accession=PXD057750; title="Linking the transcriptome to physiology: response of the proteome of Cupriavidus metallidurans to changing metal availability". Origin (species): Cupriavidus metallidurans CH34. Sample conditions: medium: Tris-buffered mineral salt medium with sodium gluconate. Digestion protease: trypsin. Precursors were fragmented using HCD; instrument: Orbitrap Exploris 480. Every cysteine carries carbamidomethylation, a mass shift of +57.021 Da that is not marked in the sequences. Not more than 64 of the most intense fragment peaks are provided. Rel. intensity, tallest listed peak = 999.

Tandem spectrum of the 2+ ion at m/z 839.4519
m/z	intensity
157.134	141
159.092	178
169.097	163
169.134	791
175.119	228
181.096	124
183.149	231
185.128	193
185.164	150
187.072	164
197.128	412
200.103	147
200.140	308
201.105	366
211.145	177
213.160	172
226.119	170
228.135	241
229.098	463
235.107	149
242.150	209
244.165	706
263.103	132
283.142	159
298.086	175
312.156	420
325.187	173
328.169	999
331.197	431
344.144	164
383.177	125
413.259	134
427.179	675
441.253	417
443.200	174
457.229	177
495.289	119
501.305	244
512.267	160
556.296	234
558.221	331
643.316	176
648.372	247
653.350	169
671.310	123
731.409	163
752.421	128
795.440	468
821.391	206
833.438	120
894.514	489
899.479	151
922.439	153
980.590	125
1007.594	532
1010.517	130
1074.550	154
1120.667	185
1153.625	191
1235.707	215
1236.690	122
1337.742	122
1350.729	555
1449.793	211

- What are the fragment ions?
  244.165  y2
331.197  y3
501.305  y5
648.372  y6
795.440  y7
894.514  y8
1007.594  y9
1120.667  y10
1235.707  y11
1350.729  y12
1449.793  y13
229.098  b2
328.169  b3
443.200  b4
558.221  b5
671.310  b6
495.289  y9-H2O++
201.105  a2
643.316  a6
169.134  internal PV-CO
185.164  internal LV-CO
197.128  internal PV
213.160  internal LV
312.156  internal PVD
344.144  internal DDI
427.179  internal PVDD
457.229  internal DDIL
653.350  internal PVDDIL

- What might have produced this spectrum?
  MPVDDILVFFGLSPK
Reliability: very high, 99%
Competing matches: n/a

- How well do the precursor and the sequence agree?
  The deviation from the calculated m/z of 839.4497 is +2.7 ppm.

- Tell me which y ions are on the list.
  y2, y3, y5, y6, y7, y8, y9, y10, y11, y12 and y13.

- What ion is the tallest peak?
  The signal at m/z 328.169 is annotated b3: the first 3 residues (MPV), charge 1+.

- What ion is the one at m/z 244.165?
  Ion: y2. m/z: 244.165. Corresponds to the last 2 residues (PK), charge 1+.